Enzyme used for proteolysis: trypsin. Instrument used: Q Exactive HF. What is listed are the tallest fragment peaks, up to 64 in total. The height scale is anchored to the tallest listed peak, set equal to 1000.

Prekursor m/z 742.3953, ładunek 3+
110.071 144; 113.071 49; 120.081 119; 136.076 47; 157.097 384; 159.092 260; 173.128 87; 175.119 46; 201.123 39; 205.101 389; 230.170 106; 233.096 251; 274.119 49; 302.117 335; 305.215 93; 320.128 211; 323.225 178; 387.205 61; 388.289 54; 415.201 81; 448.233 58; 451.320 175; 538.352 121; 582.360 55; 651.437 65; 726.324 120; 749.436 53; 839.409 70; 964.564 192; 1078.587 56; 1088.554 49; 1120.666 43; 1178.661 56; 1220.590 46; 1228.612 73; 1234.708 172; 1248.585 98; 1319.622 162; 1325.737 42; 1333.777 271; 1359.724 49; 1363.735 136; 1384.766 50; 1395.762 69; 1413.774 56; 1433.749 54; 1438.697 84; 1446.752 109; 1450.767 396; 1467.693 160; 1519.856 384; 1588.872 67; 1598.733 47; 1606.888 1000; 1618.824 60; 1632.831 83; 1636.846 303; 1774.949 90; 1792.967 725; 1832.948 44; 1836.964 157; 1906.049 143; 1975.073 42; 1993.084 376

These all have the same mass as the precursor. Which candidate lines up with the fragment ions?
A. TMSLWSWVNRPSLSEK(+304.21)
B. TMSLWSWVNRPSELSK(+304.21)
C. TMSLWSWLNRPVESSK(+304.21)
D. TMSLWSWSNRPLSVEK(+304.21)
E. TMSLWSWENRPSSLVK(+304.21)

Option B, TMSLWSWVNRPSELSK(+304.21).

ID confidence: 0.99
Peaks accounted for:
* 159.092 = W immonium
* 173.128 = int(SL-CO)
* 201.123 = int(SL)
* 205.101 = a2
* 233.096 = b2
* 274.119 = int(WS)
* 302.117 = b3-H2O
* 305.215 = tag ion
* 320.128 = b3
* 387.205 = int(SLW)
* 415.201 = b4-H2O
* 451.320 = y1
* 538.352 = y2
* 651.437 = y3
* 964.564 = y6
* 1120.666 = y7
* 1234.708 = y8
* 1333.777 = y9
* 1519.856 = y10
* 1588.872 = y11-H2O
* 1606.888 = y11
* 1774.949 = y12-H2O
* 1792.967 = y12
* 1906.049 = y13
* 1975.073 = y14-H2O
* 1993.084 = y14